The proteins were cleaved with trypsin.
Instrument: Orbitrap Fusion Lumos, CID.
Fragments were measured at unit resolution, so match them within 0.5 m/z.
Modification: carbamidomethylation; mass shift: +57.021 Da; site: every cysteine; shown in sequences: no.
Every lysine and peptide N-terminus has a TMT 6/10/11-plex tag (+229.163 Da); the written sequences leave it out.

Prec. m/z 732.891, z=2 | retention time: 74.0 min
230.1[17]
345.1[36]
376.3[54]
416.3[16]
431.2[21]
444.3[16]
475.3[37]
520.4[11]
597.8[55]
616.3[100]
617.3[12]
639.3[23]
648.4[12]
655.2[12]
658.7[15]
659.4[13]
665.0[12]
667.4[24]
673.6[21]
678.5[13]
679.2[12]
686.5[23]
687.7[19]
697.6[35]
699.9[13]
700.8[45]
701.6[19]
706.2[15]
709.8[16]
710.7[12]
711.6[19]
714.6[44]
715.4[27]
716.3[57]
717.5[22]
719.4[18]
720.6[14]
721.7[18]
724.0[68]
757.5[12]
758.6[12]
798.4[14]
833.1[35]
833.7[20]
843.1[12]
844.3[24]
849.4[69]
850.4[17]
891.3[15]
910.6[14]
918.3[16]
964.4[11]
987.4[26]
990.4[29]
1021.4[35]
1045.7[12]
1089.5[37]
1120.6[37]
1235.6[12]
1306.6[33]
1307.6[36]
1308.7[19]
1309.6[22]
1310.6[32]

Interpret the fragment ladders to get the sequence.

For precursor m/z 732.891 and charge 2+: neutral mass 1463.767 Da.

y series, C-terminal end first, starting from the mass of water plus a proton (19.018):
y1 376.3: +357.3 = K(+229.16)
y2 475.3: +99.0 = V
y? 849.4: +374.1 = a gap, not read here
y? 964.4: +115.0 = D
y? 1021.4: +57.0 = G
y? 1120.6: +99.2 = V
Going from the last y ion to the whole peptide (MH+): 344.2 = D with the terminal +229.16

b series, read from the N-terminus, beginning at a proton (1.007):
b1 345.1: +344.1 = D with the terminal +229.16
b2 444.3: +99.2 = V
b4 616.3: +172.0 = perhaps A + T, or D + G (order unknown)
b6 891.3: +275.0 = perhaps C(+57.02) + D, or F + Q, or M(+15.99) + Q (order unknown)
b7 990.4: +99.1 = V
b8 1089.5: +99.1 = V
From the last b ion to the whole peptide (MH+, less water): 357.3 = K(+229.16)

Partial sequence: DVGD(275.0 Da)VVK.

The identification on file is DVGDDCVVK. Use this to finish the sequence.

- DC(cam): calculated 275.058, observed 275.0
The peptide's calculated mass is 1463.770 Da.

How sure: 0.99
What each peak is:
ion	m/z
y1 +K	376.3
y2 +V	475.3
y5 +DCV	849.4
y6 +D	964.4
y7 +G	1021.4
y8 +V	1120.6
b1 +D	345.1
b2 +V	444.3
b4 +GD	616.3
b6 +DC	891.3
b7 +V	990.4
b8 +V	1089.5
a2	416.3
prec-H2O^2+	724.0
b4 isotope	617.3
y5 isotope	850.4